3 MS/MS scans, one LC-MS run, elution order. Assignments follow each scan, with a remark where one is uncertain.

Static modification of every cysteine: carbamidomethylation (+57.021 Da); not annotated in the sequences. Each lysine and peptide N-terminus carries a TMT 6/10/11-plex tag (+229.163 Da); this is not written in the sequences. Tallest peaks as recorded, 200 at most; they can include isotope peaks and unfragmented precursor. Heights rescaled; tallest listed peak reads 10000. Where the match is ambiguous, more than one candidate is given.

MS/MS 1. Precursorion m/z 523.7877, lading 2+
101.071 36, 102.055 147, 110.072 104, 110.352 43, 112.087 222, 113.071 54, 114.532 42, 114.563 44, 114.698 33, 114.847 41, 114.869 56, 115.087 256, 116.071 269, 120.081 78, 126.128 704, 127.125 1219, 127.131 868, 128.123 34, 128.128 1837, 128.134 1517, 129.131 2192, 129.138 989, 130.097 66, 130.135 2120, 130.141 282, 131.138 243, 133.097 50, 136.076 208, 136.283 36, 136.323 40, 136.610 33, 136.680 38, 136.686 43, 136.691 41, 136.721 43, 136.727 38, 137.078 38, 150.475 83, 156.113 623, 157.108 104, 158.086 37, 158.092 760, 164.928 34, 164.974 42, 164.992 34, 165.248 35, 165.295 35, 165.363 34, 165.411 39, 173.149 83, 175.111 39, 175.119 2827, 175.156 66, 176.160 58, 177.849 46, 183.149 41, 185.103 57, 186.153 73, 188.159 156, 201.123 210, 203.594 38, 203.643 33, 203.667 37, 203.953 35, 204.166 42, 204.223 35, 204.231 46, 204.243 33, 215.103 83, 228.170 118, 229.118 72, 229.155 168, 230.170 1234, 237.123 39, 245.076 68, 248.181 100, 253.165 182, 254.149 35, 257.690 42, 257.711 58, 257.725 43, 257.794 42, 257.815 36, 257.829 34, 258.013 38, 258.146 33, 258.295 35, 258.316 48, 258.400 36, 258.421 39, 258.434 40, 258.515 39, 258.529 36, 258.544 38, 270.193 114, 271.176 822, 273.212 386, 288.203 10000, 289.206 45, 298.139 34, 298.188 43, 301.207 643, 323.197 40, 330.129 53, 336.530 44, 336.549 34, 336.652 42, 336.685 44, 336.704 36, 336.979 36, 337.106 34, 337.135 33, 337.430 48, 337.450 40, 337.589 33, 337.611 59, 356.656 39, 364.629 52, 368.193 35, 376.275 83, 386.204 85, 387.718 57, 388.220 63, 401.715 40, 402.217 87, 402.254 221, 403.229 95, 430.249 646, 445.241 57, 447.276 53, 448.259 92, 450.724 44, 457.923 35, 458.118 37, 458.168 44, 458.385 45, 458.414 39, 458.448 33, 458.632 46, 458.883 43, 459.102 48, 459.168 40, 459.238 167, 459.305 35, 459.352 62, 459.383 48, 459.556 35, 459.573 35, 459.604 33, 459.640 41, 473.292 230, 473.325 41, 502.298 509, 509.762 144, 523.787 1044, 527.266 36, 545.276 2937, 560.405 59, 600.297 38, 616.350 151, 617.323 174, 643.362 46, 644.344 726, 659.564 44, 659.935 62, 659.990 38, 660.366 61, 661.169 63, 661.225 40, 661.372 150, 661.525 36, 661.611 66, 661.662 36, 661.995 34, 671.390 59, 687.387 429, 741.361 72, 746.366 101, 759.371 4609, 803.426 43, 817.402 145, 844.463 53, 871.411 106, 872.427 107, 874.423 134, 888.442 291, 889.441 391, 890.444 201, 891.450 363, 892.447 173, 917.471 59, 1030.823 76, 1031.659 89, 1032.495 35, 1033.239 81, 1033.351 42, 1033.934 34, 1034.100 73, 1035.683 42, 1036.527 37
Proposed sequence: AEDVDLR [99%]
PTMs: only the fixed ones
Precursor mass error: +0.2 ppm
Share of listed intensity explained: 79%
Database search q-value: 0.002
Termini: one end was not made by the enzyme
Peaks accounted for:
175.12,y1
288.20,y2
403.23,y3
502.30,y4
617.32,y5
746.37,y6
301.21,b1
430.25,b2
545.28,b3
644.34,b4
759.37,b5
157.11,y1-H2O
158.09,y1-NH3
270.19,y2-H2O
271.18,y2-NH3
386.20,y3-NH3
600.30,y5-NH3
527.27,b3-H2O
741.36,b5-H2O
273.21,a1
402.25,a2
616.35,a4
523.79,precursor(2+)
201.12,internal DL-CO
215.10,internal DV
229.12,internal DL
245.08,internal ED
330.13,internal DVD
459.17,internal EDVD
102.06,imm. E
112.09,imm. R-NH3
230.17,tag ion
126.13,reporter
127.13,reporter
127.13,reporter
128.12,reporter
128.13,reporter
128.13,reporter
129.13,reporter
129.14,reporter
130.14,reporter
130.14,reporter
131.14,reporter
289.21,y2 isotope

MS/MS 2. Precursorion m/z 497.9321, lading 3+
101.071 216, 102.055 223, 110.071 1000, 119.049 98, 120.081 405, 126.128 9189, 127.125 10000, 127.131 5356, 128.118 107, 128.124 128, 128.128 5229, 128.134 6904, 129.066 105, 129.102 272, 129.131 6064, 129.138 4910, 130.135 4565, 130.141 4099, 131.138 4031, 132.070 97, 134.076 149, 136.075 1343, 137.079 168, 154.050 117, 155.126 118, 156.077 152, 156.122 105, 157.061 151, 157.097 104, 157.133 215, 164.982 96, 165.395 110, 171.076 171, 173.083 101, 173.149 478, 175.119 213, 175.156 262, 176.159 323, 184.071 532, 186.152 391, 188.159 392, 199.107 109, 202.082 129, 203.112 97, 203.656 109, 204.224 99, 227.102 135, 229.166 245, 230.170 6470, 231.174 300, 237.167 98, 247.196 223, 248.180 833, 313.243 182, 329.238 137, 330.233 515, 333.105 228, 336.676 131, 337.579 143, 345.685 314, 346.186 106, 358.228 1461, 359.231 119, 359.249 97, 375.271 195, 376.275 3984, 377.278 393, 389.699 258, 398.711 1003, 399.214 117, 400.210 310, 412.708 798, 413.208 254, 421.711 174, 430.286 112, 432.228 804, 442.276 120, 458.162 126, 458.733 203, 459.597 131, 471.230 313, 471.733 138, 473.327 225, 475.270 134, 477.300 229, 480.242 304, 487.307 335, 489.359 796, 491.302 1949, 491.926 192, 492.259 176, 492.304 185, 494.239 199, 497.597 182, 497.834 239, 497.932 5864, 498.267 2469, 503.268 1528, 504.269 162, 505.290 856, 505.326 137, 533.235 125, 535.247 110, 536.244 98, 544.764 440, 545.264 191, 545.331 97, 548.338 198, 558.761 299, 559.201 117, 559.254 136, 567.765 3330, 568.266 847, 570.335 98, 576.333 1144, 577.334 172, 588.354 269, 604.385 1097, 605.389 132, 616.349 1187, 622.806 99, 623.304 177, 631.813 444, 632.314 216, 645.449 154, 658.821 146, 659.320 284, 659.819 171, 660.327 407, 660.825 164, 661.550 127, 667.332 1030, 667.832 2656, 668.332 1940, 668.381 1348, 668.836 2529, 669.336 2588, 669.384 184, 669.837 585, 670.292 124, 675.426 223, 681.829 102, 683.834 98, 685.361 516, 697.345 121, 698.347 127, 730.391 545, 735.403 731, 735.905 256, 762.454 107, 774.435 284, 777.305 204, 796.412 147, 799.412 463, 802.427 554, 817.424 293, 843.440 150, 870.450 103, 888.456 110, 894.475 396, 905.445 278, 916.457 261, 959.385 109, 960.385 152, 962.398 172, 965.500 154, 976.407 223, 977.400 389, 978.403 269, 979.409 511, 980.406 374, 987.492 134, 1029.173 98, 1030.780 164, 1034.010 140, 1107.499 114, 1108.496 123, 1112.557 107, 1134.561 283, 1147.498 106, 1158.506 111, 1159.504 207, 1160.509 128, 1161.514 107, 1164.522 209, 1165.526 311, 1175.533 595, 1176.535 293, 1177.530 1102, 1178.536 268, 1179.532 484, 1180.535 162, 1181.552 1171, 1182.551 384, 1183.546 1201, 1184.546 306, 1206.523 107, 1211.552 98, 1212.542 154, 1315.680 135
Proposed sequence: no confident match

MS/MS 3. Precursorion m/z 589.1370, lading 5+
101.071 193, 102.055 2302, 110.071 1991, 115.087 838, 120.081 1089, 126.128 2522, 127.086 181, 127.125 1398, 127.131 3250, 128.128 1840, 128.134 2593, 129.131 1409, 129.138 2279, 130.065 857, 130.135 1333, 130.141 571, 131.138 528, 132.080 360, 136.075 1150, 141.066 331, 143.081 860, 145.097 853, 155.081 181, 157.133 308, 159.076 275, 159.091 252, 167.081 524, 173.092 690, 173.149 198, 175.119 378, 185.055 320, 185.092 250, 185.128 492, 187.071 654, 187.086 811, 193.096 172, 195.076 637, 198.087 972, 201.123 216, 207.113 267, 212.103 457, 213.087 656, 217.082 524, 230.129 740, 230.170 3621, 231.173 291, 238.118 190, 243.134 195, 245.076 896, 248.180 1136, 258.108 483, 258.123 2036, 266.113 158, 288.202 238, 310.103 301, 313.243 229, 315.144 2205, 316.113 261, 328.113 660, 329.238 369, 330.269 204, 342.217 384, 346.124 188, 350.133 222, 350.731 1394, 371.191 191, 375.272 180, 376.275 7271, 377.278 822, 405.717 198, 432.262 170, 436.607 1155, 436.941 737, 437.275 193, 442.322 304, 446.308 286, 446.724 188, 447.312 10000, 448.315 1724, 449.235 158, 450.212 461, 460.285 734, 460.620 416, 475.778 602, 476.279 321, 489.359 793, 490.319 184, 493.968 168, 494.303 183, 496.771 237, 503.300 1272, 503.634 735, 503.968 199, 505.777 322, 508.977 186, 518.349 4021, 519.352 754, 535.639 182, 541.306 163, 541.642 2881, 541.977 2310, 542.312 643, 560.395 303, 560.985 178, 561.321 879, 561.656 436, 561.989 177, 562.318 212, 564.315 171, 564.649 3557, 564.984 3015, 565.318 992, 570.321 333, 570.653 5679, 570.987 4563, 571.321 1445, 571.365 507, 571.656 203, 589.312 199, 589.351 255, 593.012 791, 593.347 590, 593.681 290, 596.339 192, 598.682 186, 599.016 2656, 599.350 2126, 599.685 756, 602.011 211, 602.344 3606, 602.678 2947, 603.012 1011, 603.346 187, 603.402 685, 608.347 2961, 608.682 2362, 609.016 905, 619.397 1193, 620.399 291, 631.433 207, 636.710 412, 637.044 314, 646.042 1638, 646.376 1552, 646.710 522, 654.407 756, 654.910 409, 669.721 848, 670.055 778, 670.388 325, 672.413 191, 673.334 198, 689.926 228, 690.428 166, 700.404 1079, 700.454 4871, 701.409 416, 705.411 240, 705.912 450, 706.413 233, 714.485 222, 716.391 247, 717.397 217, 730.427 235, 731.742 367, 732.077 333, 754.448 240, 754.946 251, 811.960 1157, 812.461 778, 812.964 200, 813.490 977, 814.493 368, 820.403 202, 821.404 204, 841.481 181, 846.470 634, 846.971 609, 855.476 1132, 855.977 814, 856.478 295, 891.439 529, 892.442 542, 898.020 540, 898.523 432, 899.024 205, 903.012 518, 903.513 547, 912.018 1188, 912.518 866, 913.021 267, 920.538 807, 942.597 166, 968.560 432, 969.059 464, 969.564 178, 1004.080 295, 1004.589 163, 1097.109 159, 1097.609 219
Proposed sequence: VLEELHKAEDSLLAADETAAK as its M+1 isotope [99%]
PTMs: only the fixed ones
Share of listed intensity explained: 65%
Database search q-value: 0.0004
Peaks accounted for:
376.28,y1
447.31,y2
518.35,y3
619.40,y4
329.24,b1
442.32,b2
571.37,b3
700.40,b4
813.49,b5
475.78,b6(2+)
654.41,b7(2+)
436.61,b7(3+)
689.93,b8(2+)
460.29,b8(3+)
754.45,b9(2+)
503.30,b9(3+)
811.96,b10(2+)
541.64,b10(3+)
855.48,b11(2+)
570.65,b11(3+)
912.02,b12(2+)
608.35,b12(3+)
968.56,b13(2+)
646.04,b13(3+)
1004.08,b14(2+)
669.72,b14(3+)
1097.11,b16(2+)
731.74,b16(3+)
730.43,y5-H2O
846.47,b11-H2O(2+)
903.01,b12-H2O(2+)
672.41,a4
115.09,internal AA-CO
143.08,internal AA
145.10,internal TA-CO
155.08,internal TA-H2O
157.13,internal LA-CO
159.08,internal AD-CO
173.09,internal TA
185.13,internal LA
187.07,internal AD
201.12,internal SL
217.08,internal ED-CO
243.13,internal LE
245.08,internal ED
258.11,internal AAD
316.11,internal AED
328.11,internal DET-H2O
346.12,internal DET
371.19,internal LAAD
102.06,imm. E
110.07,imm. H
230.17,tag ion
126.13,reporter
127.13,reporter
127.13,reporter
128.13,reporter
128.13,reporter
129.13,reporter
129.14,reporter
130.14,reporter
130.14,reporter
131.14,reporter
231.17,tag ion isotope
377.28,y1 isotope
436.94,b7(3+) isotope
437.28,b7(3+) 2nd isotope
448.32,y2 isotope
460.62,b8(3+) isotope
476.28,b6(2+) isotope
503.63,b9(3+) isotope
503.97,b9(3+) 2nd isotope
519.35,y3 isotope
541.98,b10(3+) isotope
542.31,b10(3+) 2nd isotope
570.99,b11(3+) isotope
571.32,b11(3+) 2nd isotope
571.66,b11(3+) 3rd isotope
608.68,b12(3+) isotope
609.02,b12(3+) 2nd isotope
620.40,y4 isotope
646.38,b13(3+) isotope
646.71,b13(3+) 2nd isotope
654.91,b7(2+) isotope
670.06,b14(3+) isotope
670.39,b14(3+) 2nd isotope
690.43,b8(2+) isotope
701.41,b4 isotope
732.08,b16(3+) isotope
754.95,b9(2+) isotope
812.46,b10(2+) isotope
812.96,b10(2+) 2nd isotope
814.49,b5 isotope
846.97,b11-H2O(2+) isotope
855.98,b11(2+) isotope
856.48,b11(2+) 2nd isotope
903.51,b12-H2O(2+) isotope
912.52,b12(2+) isotope
913.02,b12(2+) 2nd isotope
969.06,b13(2+) isotope
969.56,b13(2+) 2nd isotope
1004.59,b14(2+) isotope
1097.61,b16(2+) isotope

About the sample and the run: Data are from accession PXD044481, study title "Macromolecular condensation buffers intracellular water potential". The sample under study is from Mus musculus. Primary mouse lung fibroblasts were adapted for two weeks to different temperatures and medium osmolarities to study proteome and phosphoproteome adaptation to changes in water potential. Ten samples (five conditions in duplicate) were TMT-labelled, pooled and fractionated. The enzyme used for digestion was trypsin. The fragmentation method was HCD, and the measurements were made on Q Exactive.